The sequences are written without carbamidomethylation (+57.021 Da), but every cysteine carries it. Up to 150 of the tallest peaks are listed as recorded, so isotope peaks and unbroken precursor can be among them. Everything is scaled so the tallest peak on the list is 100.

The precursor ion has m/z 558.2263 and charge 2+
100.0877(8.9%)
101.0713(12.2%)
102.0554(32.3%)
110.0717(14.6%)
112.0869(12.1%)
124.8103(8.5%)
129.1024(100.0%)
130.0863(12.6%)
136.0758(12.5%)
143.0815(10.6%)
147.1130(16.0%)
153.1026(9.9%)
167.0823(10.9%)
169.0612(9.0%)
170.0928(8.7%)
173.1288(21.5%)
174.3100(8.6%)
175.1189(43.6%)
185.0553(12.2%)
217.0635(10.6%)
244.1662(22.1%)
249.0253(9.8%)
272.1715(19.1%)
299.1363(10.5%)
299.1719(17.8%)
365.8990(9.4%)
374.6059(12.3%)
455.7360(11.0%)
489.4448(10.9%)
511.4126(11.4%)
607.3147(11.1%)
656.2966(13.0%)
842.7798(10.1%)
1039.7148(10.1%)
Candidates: unknown
Observed mass: 1114.438 Da

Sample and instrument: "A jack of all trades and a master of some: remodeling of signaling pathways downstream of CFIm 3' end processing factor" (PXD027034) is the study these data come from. Organism of origin: Homo sapiens. Sample details: material: cultured cells (cell line). The spectra were recorded on Q Exactive HF.